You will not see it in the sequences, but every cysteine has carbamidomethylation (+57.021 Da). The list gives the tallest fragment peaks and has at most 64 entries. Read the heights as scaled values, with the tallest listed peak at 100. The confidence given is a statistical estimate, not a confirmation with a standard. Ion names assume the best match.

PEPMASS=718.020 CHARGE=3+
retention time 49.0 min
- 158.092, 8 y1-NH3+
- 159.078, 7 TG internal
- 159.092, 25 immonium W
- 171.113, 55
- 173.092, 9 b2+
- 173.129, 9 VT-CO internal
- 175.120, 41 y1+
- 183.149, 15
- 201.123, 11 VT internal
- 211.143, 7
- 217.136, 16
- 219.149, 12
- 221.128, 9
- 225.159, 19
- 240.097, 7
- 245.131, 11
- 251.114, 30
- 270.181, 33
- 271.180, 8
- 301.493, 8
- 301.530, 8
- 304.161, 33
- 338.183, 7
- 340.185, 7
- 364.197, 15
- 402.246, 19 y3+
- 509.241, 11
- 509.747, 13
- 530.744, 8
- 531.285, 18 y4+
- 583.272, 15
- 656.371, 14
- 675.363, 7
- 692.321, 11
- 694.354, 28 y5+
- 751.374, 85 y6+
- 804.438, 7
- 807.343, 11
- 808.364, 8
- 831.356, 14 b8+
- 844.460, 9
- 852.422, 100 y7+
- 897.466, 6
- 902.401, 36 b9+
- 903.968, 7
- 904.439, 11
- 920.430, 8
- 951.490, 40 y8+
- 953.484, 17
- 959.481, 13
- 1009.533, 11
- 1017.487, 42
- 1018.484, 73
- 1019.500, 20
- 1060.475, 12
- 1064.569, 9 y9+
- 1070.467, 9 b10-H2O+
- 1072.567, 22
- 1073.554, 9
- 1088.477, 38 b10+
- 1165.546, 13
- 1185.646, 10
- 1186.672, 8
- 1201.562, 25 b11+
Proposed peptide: ATFTSGHEAWLVTGYEQVR [99%]
Molecular formula: C97H142N26O30 | Calculated monoisotopic mass: 2151.0385 Da | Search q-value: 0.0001 | Protein: Putative cytochrome P450 (cyp7863, Q70AS3) | Location: 37-55 | Species: Streptomyces peucetius

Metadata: The sample comes from Streptomyces peucetius subsp. caesius. Proteins were subjected to digestion with trypsin. Mass spectrometer Q Exactive HF, fragmentation HCD.